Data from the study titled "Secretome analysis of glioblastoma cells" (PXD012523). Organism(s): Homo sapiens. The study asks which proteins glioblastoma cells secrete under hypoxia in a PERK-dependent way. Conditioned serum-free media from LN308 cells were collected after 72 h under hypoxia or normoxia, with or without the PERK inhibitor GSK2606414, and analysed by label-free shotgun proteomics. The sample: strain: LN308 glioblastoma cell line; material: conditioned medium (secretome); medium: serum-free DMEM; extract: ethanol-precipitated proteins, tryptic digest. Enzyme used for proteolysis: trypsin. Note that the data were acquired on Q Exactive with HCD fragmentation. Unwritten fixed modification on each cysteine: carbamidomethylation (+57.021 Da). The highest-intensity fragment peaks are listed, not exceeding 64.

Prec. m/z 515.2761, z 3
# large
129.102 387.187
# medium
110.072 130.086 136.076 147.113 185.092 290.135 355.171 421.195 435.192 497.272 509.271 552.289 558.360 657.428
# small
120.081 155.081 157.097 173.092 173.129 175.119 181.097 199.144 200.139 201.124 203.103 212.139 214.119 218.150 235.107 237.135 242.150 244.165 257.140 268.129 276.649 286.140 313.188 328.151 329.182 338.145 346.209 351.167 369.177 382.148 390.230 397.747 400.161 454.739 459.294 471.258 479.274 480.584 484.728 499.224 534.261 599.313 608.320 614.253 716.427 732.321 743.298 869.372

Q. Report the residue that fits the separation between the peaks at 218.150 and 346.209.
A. Observed difference: 128.059. Matching residue: glutamine (Q). Residue mass: 128.059.

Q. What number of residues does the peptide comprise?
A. 13 residues in total.

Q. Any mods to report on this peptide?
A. No modification to report.

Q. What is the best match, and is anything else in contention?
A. EAKEEYHVVIQAK
Conf.: 99%

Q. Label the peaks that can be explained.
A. 110.072 is immonium H; 129.102 is y1-H2O; 130.086 is y1-NH3; 136.076 is immonium Y; 147.113 is y1; 173.092 is a2; 200.139 is y2-H2O; 201.124 is y2-NH3; 218.150 is y2; 313.188 is int(IQA); 329.182 is b3; 346.209 is y3; 369.177 is int(KEE-H2O); 387.187 is int(KEE); 397.747 is y7++; 435.192 is b7-H2O++; 459.294 is y4; 479.274 is y8++; 484.728 is b8-H2O++; 509.271 is precursor-H2O+++; 534.261 is b9-H2O++; 558.360 is y5; 599.313 is y10-H2O++; 608.320 is y10++; 657.428 is y6; 732.321 is b6-H2O; 869.372 is b7-H2O